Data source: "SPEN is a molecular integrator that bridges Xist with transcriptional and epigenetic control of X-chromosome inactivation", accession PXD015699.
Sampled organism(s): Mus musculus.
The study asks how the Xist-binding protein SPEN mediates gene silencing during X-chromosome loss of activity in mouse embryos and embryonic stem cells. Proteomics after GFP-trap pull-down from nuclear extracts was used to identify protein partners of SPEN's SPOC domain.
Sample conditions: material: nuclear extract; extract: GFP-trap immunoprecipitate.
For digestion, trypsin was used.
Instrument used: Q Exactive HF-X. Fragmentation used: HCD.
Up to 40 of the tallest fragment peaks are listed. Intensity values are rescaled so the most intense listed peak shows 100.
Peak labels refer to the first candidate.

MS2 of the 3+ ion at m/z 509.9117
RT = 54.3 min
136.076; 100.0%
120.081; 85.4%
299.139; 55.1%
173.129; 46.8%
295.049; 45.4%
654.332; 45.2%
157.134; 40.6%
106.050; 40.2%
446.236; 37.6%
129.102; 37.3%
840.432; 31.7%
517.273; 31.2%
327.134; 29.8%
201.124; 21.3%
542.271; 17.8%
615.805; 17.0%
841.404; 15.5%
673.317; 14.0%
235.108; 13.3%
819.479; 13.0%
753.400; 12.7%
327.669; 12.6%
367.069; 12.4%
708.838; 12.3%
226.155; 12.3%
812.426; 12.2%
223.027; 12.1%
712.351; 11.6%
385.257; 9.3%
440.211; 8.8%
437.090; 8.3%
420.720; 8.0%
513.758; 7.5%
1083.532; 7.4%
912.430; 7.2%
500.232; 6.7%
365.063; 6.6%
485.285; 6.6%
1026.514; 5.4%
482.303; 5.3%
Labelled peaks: 106.050 y1 | 327.134 b2 | 440.211 b3 | 500.232 y9-H2O++ | 299.139 a2 | 712.351 int(PKIEDE) | 136.076 Imm-Y
Hits:
1. YYLAPKIEDEEAS (prob. 0.90)
Mods: none
Calculated monoisotopic mass: 1526.7141 Da
Cleavages seen: 3 of 12
Protein: Proliferating cell nuclear antigen (Pcna, P17918)
Residues: 249-261
Precursor neutral mass: 1526.713 Da
Order not shown by the fragments: A4-A12